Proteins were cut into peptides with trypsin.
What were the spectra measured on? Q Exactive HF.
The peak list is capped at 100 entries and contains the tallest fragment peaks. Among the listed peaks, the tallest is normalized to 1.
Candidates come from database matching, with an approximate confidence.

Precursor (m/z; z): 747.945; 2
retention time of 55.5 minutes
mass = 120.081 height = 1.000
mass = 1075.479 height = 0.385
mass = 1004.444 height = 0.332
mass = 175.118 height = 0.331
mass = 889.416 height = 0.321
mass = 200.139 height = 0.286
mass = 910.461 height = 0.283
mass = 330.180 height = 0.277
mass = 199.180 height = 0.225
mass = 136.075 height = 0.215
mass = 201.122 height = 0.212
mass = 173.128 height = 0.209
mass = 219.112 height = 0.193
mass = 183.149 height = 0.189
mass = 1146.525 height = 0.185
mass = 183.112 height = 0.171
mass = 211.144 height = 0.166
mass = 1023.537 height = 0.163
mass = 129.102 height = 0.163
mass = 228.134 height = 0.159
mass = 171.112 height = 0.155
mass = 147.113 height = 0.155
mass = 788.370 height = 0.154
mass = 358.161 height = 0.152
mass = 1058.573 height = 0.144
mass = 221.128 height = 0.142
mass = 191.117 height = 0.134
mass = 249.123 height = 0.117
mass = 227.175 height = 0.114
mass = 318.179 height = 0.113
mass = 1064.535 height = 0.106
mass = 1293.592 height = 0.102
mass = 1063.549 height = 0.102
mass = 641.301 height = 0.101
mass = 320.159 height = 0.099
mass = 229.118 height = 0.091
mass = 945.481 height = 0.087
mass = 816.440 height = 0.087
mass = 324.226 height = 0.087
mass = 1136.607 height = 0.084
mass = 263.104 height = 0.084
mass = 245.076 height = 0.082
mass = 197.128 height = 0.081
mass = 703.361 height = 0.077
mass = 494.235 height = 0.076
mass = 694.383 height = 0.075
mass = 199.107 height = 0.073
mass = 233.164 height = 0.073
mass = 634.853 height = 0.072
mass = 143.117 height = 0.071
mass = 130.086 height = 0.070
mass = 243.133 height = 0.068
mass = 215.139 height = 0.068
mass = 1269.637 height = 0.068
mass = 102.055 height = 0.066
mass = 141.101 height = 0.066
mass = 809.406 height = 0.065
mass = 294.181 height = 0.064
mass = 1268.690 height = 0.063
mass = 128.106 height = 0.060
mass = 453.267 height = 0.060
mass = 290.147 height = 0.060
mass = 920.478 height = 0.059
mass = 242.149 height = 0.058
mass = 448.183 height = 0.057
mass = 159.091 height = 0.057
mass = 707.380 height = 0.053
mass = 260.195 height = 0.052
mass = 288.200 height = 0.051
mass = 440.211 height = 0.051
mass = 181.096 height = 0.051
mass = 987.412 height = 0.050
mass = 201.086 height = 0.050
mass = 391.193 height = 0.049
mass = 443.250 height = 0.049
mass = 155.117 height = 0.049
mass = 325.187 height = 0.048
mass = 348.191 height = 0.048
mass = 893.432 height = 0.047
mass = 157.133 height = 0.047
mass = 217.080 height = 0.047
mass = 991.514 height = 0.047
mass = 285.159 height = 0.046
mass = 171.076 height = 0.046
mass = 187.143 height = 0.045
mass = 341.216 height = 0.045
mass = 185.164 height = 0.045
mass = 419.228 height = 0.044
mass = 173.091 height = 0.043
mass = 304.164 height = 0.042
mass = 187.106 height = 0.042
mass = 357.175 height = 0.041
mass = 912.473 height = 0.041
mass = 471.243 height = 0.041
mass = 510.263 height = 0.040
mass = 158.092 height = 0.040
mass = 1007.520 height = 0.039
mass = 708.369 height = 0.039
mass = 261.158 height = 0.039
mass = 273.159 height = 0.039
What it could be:
  IIPLLEIEAEQVK (confidence 90%)
PTMs: none | Elemental formula: C69H119N15O21 | Calculated mass: 1493.8705 Da | Matched intensity: 13% | Bond coverage: 7 of 12 | Residues the ladder does not order: E8-V12
Assigned peaks: immonium E at 102.055, y1-H2O at 129.102, y1-NH3 at 130.086, y1 at 147.113, a2 at 199.180, b2 at 227.175, b3 at 324.226, y11 2+ at 634.853, y6 at 703.361, y7 at 816.440, y8 at 945.481, y9 at 1058.573, y11 at 1268.690